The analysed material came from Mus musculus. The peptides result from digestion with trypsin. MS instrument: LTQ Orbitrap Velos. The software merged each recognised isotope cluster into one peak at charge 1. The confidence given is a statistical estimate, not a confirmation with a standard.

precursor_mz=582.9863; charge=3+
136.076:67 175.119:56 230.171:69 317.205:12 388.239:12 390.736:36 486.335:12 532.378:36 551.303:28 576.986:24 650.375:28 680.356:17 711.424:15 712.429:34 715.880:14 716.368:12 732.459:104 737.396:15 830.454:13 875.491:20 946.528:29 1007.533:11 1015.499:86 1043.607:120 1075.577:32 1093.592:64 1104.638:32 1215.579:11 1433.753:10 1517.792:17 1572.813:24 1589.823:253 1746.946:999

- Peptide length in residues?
  11 residues long.

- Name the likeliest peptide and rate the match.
  [+229.1629]-SAYVSYDAEK[+229.1629]R
Probability correct: 0.99

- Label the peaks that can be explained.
    136.076 immonium Y
  175.119 y1
  230.171 cleaved tag
  317.205 b1
  388.239 b2
  532.378 y2
  551.303 b3
  576.986 p-18^3+
  650.375 b4
  680.356 y9^2+
  715.880 y10^2+
  732.459 y4
  737.396 b5
  830.454 y5-17
  1015.499 b7
  1215.579 b9
  1572.813 b10
  1746.946 p

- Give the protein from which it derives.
  Transmembrane protein 106B (Tmem106b, Q80X71), residues 131 to 141.